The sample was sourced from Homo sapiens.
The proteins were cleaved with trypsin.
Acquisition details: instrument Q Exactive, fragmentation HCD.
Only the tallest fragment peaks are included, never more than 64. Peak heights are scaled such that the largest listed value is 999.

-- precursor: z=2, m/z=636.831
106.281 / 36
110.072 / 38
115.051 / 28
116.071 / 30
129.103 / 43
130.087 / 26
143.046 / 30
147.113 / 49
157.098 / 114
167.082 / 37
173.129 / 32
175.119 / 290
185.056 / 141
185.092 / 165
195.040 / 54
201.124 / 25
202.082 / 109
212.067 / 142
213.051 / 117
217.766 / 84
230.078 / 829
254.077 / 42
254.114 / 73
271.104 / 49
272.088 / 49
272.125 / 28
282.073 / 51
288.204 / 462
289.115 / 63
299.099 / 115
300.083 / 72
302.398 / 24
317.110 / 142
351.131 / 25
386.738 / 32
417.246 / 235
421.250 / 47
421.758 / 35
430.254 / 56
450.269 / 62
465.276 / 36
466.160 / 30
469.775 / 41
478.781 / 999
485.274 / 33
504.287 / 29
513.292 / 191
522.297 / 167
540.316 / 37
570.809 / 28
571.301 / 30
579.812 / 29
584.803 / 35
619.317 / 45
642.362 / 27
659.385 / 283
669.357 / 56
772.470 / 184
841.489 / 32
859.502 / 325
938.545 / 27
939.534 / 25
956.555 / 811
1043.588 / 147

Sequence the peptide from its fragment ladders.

The precursor appears at m/z 636.831 with charge 2+; its neutral mass is 1271.647 Da.

y series | from C-terminus | start H2O + H+ (19.018):
y1 175.119: +156.101 = R
y2 288.204: +113.085 = L/I
y3 417.246: +129.042 = E
y? 659.385: +242.139 = perhaps E + L/I, or K + N (order unknown)
y? 772.470: +113.085 = L/I
y? 859.502: +87.032 = S
y? 956.555: +97.053 = P
y? 1043.588: +87.033 = S
Taking the last y ion from MH+ leaves 229.07 = perhaps D + N (order unknown)

From a start of one proton (1.007), the b ions read from the N-terminal end:
b2 230.078: +229.071 = perhaps D + N (order unknown)
b3 317.110: +87.032 = S

These steps get as far as [gap 229.071]SPSL[gap 242.139]ELR, leaving the gaps open. I and L are not distinguished.

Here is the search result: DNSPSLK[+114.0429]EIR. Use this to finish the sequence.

Gap 229.071 -> DN (229.070)
Gap 242.139 -> K[+114.0429] (242.138)
Calculated mass 1271.647 Da; observed 1271.647 Da.

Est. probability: 99%
Ion assignments: 157.098 = int SP-28, 167.082 = int SP-18, 173.129 = int SL-28, 175.119 = y1, 185.092 = int SP, 201.124 = int SL, 202.082 = a2, 212.067 = b2-18, 213.051 = b2-17, 230.078 = b2, 254.114 = int SPS-18, 272.125 = int SPS, 288.204 = y2, 289.115 = a3, 299.099 = b3-18, 300.083 = b3-17, 317.110 = b3, 386.738 = y5^2+, 417.246 = y3, 421.250 = y6-18^2+, 430.254 = y6^2+, 469.775 = y7-18^2+, 478.781 = y7^2+, 485.274 = int LK[+114.0429]E, 513.292 = y8-18^2+, 522.297 = y8^2+, 540.316 = int PSLK[+114.0429], 570.809 = y9-17^2+, 642.362 = y4-17, 659.385 = y4, 669.357 = int PSLK[+114.0429]E, 772.470 = y5, 841.489 = y6-18, 859.502 = y6, 938.545 = y7-18, 939.534 = y7-17, 956.555 = y7, 1043.588 = y8